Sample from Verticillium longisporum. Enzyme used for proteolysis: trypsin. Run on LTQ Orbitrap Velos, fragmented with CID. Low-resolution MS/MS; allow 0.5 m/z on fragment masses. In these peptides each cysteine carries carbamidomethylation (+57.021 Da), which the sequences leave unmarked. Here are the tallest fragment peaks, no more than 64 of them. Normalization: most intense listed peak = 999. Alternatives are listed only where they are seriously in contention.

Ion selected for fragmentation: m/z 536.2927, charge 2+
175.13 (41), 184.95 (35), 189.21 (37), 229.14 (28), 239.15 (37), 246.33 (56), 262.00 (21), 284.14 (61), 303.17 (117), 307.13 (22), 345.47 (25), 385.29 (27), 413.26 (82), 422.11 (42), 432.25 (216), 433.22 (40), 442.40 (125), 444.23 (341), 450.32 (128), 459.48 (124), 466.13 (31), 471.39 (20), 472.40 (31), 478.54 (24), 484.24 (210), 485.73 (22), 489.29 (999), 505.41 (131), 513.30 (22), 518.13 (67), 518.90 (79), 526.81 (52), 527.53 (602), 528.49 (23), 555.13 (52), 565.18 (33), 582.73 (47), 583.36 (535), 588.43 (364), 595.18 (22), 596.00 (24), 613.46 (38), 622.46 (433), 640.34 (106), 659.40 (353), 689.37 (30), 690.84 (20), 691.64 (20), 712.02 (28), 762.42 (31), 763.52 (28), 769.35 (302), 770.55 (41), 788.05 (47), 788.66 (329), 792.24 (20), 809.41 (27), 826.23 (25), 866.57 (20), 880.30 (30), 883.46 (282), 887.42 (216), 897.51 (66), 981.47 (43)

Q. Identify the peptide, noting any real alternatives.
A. ALVEAVGEQR (0.99)

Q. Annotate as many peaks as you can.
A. y1 (175.13); b3 (284.14); y2 (303.17); a4 (385.29); b4 (413.26); y3 (432.25); y3 13C (433.22); y8 2+ (444.23); b5 (484.24); y4 (489.29); p-H2O 2+ (527.53); b6 (583.36); y5 (588.43); b7-H2O (622.46); b7 (640.34); y6 (659.40); b8 (769.35); b8 13C (770.55); y8 (887.42); b9 (897.51)

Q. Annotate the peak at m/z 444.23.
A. m/z 444.23 represents y8 2+, namely the last 8 residues (VEAVGEQR), charge 2+.

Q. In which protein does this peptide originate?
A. TauD/TfdA-like domain-containing protein (BN1723_005955, A0A0G4NCD6), residues 187 to 196; number of other genes with the same peptide: 4.

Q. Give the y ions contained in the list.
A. y1, y2, y3, y4, y5, y6 and y8.

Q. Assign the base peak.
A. Peak at m/z 489.29, assigned y4: the last 4 residues (GEQR), charge 1+.